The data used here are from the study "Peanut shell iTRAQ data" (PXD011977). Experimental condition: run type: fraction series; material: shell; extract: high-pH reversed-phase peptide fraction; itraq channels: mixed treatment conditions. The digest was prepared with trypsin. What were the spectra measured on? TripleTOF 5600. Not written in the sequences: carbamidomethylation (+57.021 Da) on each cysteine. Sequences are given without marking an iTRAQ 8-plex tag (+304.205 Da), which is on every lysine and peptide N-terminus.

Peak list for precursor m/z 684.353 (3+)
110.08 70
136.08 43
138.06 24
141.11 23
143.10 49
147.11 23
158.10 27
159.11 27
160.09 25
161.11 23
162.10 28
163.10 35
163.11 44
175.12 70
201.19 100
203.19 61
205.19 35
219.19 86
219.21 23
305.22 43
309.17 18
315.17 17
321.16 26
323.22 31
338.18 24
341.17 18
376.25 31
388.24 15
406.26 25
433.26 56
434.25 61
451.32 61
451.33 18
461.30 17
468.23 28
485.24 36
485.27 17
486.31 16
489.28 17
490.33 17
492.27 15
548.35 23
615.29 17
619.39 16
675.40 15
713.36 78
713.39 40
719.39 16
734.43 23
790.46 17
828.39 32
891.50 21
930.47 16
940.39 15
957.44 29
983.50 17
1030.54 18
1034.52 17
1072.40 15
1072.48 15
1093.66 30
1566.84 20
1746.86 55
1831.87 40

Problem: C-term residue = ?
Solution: Arginine, R.

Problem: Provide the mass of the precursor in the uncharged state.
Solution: 2050.037 Da, the result of (m/z minus 1.00728) times 3.

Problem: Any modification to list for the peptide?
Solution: No, none.

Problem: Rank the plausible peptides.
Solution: ELKDEDVEFYR
Estimated probability: 99%

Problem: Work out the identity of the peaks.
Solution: imm(Y) (136.08), y2-NH3+ (321.16), y2+ (338.18), a1+ (406.26), b1+ (434.25), y3-NH3+ (468.23), y3+ (485.24), b3++ (490.33), y5+ (713.36), int(LKDE) (790.46), y6+ (828.39), b10-NH3++ (930.47), y7-NH3+ (940.39), y7+ (957.44), b8+ (1566.84)

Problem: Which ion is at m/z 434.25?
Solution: The peak at m/z 434.25 belongs to b1+, i.e. the first residue (E), charge 1+.

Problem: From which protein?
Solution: methionine--tRNA ligase (Ahy_A03g016141, A0A445E2D4), residues 633 to 643; the same sequence is also encoded elsewhere (other genes: 1).